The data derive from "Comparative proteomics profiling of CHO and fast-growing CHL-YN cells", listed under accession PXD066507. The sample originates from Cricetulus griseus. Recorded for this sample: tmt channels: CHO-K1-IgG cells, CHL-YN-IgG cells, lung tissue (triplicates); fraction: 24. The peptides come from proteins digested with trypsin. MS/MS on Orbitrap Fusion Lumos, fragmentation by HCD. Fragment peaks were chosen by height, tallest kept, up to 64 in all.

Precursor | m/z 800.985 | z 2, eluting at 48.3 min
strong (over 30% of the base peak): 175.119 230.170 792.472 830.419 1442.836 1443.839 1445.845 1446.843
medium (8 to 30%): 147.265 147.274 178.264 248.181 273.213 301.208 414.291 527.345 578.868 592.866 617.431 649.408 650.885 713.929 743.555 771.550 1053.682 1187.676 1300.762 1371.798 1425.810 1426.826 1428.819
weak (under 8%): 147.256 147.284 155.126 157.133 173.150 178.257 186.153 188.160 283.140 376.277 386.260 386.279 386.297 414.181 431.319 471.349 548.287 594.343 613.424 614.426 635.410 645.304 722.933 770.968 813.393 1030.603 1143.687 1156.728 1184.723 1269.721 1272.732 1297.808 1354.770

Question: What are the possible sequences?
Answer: (tmt)-ALK(tmt)PANMLER
Chance of being right: 99%

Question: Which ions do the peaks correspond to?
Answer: tag ion at 230.170, y7 at 830.419, y1 at 175.119, precursor-NH3++ at 792.472, b3 at 771.550, b6++ at 527.345, b7++ at 592.866, b1 at 301.208, b2 at 414.291, a3 at 743.555, y9 at 1300.762, b9++ at 713.929, b8++ at 649.408, y8 at 1187.676, a1 at 273.213, b6 at 1053.682, y9++ at 650.885, int. PAN at 283.140, y8++ at 594.343, y7-NH3 at 813.393, b7 at 1184.723, int. PANM at 414.181, y5-NH3 at 645.304, a2 at 386.297, int. LK(tmt) at 471.349, y4 at 548.287, a7 at 1156.728, b8 at 1297.808

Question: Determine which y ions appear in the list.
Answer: y1, y4, y7, y8 and y9.

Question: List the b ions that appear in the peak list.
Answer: b1, b2, b3, b6, b7, b8 and b9.

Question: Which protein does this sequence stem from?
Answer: N-alpha-acetyltransferase 15, NatA auxiliary subunit isoform X2 (Naa15, A0A8C2MAB8), residues 267 to 276 (not unique: other genes encoding it, 1).